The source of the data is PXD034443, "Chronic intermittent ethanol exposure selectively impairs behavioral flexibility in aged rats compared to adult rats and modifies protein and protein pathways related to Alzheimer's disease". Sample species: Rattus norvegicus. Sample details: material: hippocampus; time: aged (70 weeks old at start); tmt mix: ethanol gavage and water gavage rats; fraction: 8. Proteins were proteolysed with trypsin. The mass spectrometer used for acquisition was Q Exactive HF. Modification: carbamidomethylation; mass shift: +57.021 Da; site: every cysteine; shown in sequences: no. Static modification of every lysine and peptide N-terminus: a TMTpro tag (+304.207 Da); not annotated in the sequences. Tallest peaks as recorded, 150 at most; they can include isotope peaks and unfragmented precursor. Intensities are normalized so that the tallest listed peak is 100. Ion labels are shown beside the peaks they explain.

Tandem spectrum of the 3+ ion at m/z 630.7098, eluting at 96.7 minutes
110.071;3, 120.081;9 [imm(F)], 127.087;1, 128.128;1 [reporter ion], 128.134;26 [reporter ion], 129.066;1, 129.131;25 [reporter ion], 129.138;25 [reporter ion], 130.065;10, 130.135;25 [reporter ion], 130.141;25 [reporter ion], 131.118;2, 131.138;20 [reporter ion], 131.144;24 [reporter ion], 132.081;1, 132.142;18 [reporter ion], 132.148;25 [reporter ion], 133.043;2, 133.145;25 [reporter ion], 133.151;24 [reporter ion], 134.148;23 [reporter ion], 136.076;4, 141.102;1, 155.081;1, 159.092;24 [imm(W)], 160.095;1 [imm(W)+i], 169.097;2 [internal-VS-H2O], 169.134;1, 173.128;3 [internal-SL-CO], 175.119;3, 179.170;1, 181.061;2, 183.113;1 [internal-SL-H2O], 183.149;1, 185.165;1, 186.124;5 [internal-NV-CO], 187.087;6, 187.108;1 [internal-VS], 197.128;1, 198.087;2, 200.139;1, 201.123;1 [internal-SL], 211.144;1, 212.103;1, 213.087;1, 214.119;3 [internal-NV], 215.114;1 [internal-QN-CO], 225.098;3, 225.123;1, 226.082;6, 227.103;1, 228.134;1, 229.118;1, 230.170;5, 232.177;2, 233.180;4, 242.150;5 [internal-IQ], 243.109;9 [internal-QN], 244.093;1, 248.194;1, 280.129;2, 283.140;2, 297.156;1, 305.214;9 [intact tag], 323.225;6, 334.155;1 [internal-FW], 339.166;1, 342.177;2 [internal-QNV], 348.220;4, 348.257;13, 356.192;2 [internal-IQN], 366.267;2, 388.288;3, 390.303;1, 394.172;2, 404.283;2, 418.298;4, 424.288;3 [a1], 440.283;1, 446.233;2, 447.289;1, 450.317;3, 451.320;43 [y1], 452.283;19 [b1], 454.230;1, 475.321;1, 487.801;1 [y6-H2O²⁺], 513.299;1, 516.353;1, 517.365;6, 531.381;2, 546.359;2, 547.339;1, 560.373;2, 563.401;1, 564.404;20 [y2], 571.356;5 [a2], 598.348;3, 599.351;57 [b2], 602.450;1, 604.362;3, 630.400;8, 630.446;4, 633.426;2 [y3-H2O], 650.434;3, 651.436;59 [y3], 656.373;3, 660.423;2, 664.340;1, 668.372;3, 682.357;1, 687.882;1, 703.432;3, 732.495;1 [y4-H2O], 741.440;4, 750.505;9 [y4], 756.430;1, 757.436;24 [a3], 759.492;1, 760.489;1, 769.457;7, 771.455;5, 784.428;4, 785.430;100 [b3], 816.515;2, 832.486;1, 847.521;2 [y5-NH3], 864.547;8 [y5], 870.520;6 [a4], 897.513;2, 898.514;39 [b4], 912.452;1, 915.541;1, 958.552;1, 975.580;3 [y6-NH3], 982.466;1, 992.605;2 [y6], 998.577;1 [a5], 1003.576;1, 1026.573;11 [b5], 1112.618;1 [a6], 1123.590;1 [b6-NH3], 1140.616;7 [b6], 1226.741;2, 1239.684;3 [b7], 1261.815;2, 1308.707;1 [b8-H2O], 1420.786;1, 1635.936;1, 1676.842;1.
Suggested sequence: FFWIQNVSLK
ID confidence: 99%
Molecular formula: C80[13C]14H142N16[15N]4O20
Theoretical neutral mass: 1889.1060 Da
Backbone bonds with an ion: 9 of 9
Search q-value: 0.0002
Residues the ladder does not order: none